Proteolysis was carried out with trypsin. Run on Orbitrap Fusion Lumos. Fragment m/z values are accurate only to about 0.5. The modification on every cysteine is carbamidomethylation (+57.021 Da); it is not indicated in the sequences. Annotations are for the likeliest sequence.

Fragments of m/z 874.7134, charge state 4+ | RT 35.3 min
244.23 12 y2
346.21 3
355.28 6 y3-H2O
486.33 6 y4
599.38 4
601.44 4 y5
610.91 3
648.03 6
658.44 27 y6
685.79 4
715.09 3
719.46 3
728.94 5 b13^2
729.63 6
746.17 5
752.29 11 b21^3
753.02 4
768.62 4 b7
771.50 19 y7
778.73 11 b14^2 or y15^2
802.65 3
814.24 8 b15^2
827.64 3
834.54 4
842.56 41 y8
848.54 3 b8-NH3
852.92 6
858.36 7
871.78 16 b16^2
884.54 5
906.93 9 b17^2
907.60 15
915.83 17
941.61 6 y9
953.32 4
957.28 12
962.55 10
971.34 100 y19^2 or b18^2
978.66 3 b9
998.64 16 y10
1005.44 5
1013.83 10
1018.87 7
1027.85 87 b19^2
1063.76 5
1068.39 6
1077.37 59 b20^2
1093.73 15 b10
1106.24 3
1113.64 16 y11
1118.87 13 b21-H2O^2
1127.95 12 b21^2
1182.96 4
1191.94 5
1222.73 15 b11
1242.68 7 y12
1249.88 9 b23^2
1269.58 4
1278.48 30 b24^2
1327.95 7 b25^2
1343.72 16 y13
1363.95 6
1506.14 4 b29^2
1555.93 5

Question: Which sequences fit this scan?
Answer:
  LLSQIGRPIDEPHVADAQLVTEDGVALGDIEPK | 0.99

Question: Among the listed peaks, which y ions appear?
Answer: y2, y4, y5, y6, y7, y8, y9, y10, y11, y12 and y13.

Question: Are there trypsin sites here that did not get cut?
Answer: Zero missed sites.

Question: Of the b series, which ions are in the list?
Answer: b7, b9, b10, b11, b13, b15, b16, b17, b19, b20, b21, b23, b24, b25 and b29.